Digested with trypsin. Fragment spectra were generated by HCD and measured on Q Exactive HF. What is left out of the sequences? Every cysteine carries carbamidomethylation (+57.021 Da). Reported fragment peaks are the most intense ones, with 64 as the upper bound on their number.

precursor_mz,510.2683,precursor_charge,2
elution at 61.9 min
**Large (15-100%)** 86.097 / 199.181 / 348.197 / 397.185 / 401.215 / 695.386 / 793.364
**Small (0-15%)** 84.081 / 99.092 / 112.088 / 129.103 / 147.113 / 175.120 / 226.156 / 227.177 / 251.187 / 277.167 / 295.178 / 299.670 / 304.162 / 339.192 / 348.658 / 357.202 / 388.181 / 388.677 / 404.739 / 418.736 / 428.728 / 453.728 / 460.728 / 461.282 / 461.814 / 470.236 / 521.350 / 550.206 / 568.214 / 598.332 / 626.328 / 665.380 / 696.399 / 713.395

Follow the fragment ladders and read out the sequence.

Precursor neutral mass is 1018.522 Da (m/z 510.2683, charge state 2+).

Take water plus a proton (19.018) as the start and read the y series from the C-terminus:
y1 175.120: +156.102 = R
y2 304.162: +129.042 = E
y3 401.215: +97.053 = P
y4 568.214: +166.999 = S(+79.97)
y6 793.364: +225.150 = possibly K + P (order not shown)
Delta (MH+ - last y): 226.17 = a gap consistent with L/I + L/I

Together the steps give [gap 226.17][gap 225.150]S[Phospho]PER, with each open stretch written as its mass.

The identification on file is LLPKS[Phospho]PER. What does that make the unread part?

LL weighs 226.168, for the gap of 226.17.
PK weighs 225.148, for the gap of 225.150.
Peptide mass: 1018.521 Da (calculated).

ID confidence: near certain, 99%
Annotated peaks: {"175.120": "y1", "304.162": "y2", "401.215": "y3", "568.214": "y4", "348.658": "y5²⁺", "793.364": "y6", "397.185": "y6²⁺", "453.728": "y7²⁺", "227.177": "b2", "470.236": "y4-H3PO4", "550.206": "y4-H2O", "598.332": "y5-H3PO4", "299.670": "y5-H3PO4²⁺", "695.386": "y6-H3PO4", "348.197": "y6-H3PO4²⁺", "388.181": "y6-H2O²⁺", "404.739": "y7-H3PO4²⁺", "521.350": "b5-H3PO4", "199.181": "a2", "461.282": "prec-H3PO4²⁺", "226.156": "internal-PK", "84.081": "imm(K-NH3)", "86.097": "imm(L/I)", "112.088": "imm(R-NH3)"}